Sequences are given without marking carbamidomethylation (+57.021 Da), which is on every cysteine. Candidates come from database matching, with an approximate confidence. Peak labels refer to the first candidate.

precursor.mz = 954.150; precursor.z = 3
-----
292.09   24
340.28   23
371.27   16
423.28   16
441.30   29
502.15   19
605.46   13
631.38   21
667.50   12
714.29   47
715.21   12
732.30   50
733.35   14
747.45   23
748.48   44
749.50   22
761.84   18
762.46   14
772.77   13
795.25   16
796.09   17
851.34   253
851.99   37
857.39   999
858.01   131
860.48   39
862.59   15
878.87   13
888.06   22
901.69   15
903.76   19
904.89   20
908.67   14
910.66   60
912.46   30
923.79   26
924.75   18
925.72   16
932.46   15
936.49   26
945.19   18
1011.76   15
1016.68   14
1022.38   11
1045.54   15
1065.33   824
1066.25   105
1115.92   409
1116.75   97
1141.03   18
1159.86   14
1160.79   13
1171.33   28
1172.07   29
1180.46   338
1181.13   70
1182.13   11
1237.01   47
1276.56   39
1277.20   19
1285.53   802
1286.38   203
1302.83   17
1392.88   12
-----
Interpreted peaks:
- y_17^2, 923.79
- y_20^2 +PEG, 1065.33
- y_21^2 +T, 1115.92
- y_22^2 +E, 1180.46
- y_24^2 +PI, 1285.53
- y_24^3, 857.39
- y_25^3 +C, 910.66
- b_2 +MC, 292.09
- b_5 +PIE, 631.38
- b_6 +T, 732.30
- b_17^2, 912.46
- y_22-18^2, 1171.33
- y_24-18^3, 851.34
- b_6-18, 714.29
- b_6-18 isotope, 715.21
- b_6 isotope, 733.35
Matches:
  MCPIETPEGPNIGLINSLSSYAKVNR, probability 90%
PTMs: only the fixed ones
Chemical formula: C123H202N34O40S2
Theoretical neutral mass: 2859.4259 Da
Share of listed intensity explained: 73%
Protein: DNA-directed RNA polymerase subunit beta (rpoB, P37870)
Protein positions: 514-539
Order not fixed by the main ion series: P3-I4, P7-G9, P10-S17, L18-R26

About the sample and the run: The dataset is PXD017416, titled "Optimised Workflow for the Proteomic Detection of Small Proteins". Sample from Bacillus subtilis subsp. subtilis str. 168. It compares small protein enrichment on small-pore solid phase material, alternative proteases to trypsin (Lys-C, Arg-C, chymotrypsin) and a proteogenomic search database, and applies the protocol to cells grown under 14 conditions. Recorded for this sample: strain: 168 trp+; material: cells (intracellular proteins); extract: Arg-C digest; method: LTQ Orbitrap Elite, CID. Enzyme: trypsin. Fragmented using CID. MS2 resolution: low (0.5 m/z tolerance).